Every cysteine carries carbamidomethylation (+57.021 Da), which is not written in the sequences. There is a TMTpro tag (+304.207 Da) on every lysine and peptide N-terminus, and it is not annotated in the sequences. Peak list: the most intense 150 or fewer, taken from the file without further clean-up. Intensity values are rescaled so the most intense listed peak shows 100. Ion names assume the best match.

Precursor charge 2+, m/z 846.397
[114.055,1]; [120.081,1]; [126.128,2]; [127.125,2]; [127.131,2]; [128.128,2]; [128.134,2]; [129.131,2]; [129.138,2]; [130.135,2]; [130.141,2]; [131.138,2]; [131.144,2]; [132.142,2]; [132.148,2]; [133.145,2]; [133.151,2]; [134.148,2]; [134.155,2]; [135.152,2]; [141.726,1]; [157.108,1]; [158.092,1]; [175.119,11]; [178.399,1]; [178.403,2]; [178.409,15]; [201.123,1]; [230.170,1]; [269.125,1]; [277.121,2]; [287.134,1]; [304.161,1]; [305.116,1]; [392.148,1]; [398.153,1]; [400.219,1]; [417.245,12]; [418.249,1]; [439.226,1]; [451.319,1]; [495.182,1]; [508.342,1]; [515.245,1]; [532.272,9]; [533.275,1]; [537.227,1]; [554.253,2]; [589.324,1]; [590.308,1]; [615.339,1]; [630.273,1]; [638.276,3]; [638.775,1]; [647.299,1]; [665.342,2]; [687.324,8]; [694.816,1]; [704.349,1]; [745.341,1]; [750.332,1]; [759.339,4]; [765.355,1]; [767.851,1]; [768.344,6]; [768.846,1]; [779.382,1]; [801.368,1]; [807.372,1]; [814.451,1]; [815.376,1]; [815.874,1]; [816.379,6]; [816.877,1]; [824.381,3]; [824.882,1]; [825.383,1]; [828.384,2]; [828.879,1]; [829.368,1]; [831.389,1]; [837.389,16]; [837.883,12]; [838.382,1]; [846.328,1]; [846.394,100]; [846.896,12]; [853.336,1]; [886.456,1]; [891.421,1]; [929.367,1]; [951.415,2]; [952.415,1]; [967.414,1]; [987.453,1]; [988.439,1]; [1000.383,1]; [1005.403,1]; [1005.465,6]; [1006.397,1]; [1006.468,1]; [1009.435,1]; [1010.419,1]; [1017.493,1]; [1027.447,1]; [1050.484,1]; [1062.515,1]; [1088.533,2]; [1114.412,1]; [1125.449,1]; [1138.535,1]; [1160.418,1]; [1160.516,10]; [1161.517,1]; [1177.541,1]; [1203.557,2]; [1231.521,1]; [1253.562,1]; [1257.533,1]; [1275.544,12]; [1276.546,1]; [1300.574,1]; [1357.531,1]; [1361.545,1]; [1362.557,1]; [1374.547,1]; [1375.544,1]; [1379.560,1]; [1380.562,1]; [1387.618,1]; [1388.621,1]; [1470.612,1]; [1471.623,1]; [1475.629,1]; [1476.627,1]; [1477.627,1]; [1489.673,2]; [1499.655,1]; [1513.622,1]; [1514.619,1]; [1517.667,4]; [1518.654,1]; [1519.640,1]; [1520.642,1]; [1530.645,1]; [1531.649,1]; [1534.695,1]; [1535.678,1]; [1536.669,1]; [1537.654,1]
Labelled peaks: 126.128 is tag reporter | 127.125 is tag reporter | 127.131 is tag reporter | 128.128 is tag reporter | 128.134 is tag reporter | 129.131 is tag reporter | 129.138 is tag reporter | 130.135 is tag reporter | 130.141 is tag reporter | 131.138 is tag reporter | 131.144 is tag reporter | 132.142 is tag reporter | 132.148 is tag reporter | 133.145 is tag reporter | 133.151 is tag reporter | 134.148 is tag reporter | 134.155 is tag reporter | 135.152 is tag reporter | 157.108 is y(1)-H2O | 158.092 is y(1)-NH3 | 175.119 is y(1) | 287.134 is y(2)-NH3 | 304.161 is y(2) | 400.219 is y(3)-NH3 | 417.245 is y(3) | 418.249 is y(3) 13C | 515.245 is y(4)-NH3 | 532.272 is y(4) | 533.275 is y(4) 13C | 630.273 is y(5)-NH3 | 647.299 is y(5) | 687.324 is b(4) | 801.368 is b(5) | 837.389 is p-H2O^2+ | 846.394 is p^2+ | 846.896 is p^2+ 13C | 891.421 is y(7) | 987.453 is y(8)-H2O | 988.439 is y(8)-NH3 | 1005.465 is y(8) | 1006.468 is y(8) 13C | 1125.449 is y(9)-NH3 | 1160.516 is b(8) | 1161.517 is b(8) 13C | 1257.533 is b(9)-H2O | 1275.544 is b(9) | 1276.546 is b(9) 13C | 1388.621 is b(10) | 1489.673 is a(11) | 1499.655 is b(11)-H2O | 1517.667 is b(11)
Top candidate: GSTDNLMDDIER with a sodium ion in place of a proton (+21.982 Da) (unlocalised)
How sure: fairly confident, 90%
Source protein: T-complex protein 1 subunit theta (CCT8, P50990)

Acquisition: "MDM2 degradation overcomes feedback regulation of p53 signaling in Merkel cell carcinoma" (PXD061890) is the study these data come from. Sample organism: Homo sapiens. Enzyme: trypsin. Acquisition: HCD on Orbitrap Fusion Lumos.